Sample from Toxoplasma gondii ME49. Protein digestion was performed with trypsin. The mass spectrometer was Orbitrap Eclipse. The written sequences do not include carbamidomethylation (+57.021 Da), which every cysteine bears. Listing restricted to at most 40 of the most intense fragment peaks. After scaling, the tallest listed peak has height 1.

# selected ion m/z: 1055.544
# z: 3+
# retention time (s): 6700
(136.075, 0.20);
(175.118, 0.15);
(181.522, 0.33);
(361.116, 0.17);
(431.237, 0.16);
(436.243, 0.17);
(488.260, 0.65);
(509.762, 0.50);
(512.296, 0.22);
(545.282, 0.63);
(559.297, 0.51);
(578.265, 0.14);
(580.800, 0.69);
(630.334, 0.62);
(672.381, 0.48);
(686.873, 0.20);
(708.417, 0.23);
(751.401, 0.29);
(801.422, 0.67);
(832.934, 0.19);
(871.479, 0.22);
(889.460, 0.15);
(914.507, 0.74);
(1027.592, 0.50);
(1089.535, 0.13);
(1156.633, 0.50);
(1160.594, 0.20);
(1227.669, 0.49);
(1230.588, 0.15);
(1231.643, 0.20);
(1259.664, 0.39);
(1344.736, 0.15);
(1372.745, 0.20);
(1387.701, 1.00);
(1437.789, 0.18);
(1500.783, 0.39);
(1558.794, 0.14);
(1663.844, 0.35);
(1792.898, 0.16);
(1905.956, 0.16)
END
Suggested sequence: RVGAGAPVYM[Oxidation]AAVLEYLCAEILELAGNAAR (prob. 0.99)
PTMs: oxidation on M10 | Formula: C139H226N38O42S2 | Matched intensity: 92% | Backbone bonds with an ion: 21 of 29 | Protein: Histone H2A (TGME49_261250, A0A125YX75) | Residues: 96-125 | Observed mass: 3163.610 Da
Interpreted peaks: 136.08 [imm. Y], 175.12 [y1], 361.12 [int CAE], 431.24 [y4], 436.24 [b9^2], 488.26 [y5], 509.76 [b10^2], 512.30 [b6], 545.28 [b11^2], 559.30 [y6], 578.27 [int PVYM[Oxidation]A], 580.80 [b12^2], 630.33 [b13^2], 672.38 [y7], 686.87 [b14^2], 708.42 [b8], 751.40 [b15^2], 801.42 [y8], 832.93 [b16^2], 871.48 [b9], 889.46 [b17^2], 914.51 [y9], 1027.59 [y10], 1156.63 [y11], 1160.59 [b12], 1227.67 [y12], 1259.66 [b13], 1372.75 [b14], 1387.70 [y13], 1437.79 [b15-64], 1500.78 [y14], 1663.84 [y15], 1792.90 [y16], 1905.96 [y17]